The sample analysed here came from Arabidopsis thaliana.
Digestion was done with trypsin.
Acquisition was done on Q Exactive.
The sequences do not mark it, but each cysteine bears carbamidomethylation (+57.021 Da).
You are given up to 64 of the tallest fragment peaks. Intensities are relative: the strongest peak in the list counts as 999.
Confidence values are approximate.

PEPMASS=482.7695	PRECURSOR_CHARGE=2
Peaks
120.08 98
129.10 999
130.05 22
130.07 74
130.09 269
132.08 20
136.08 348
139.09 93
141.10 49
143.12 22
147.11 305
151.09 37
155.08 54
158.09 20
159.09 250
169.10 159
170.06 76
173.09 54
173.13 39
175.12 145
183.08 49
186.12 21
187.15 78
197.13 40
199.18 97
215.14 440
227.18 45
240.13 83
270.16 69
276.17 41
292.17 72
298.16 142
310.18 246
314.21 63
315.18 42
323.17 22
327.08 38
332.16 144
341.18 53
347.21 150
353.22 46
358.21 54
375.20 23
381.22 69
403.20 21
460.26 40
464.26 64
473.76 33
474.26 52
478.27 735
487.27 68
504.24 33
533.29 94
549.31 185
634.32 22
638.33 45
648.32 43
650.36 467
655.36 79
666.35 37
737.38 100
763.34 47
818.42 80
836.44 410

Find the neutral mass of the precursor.
Mass (neutral) 963.524 Da, computed as (m/z − 1.00728) × 2.

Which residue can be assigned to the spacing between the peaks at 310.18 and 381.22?
The step is 71.04; alanine (A) has residue mass 71.04 and matches it.

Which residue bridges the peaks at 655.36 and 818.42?
The gap amounts to 163.06; the matching residue is tyrosine (Y) at residue mass 163.06.

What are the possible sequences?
{"KWTAPAYK": "99%"}

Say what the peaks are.
y1 (147.11) | y2 (310.18) | y3 (381.22) | y4 (478.27) | y5 (549.31) | y6 (650.36) | y7 (836.44) | b2 (315.18) | b4 (487.27) | b6 (655.36) | b7 (818.42) | y1-H2O (129.10) | y1-NH3 (130.09) | y2-H2O (292.17) | b2-NH3 (298.16) | b6-NH3 (638.33) | precursor-H2O^2 (473.76) | precursor-NH3^2 (474.26) | int(AP-CO) (141.10) | int(TA-H2O) (155.08) | int(AP) (169.10) | int(TA) (173.09) | int(APA) (240.13) | int(PAY) (332.16) | int(TAPA) (341.18) | int(APAY) (403.20) | immonium Y (136.08) | immonium W (159.09)

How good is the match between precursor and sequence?
That is an error of +6.9 ppm, since the calculated m/z is 482.7662.

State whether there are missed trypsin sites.
1, C-terminal to K1.

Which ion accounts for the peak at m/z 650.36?
The signal at m/z 650.36 is annotated y6: the last 6 residues (TAPAYK), charge 1+.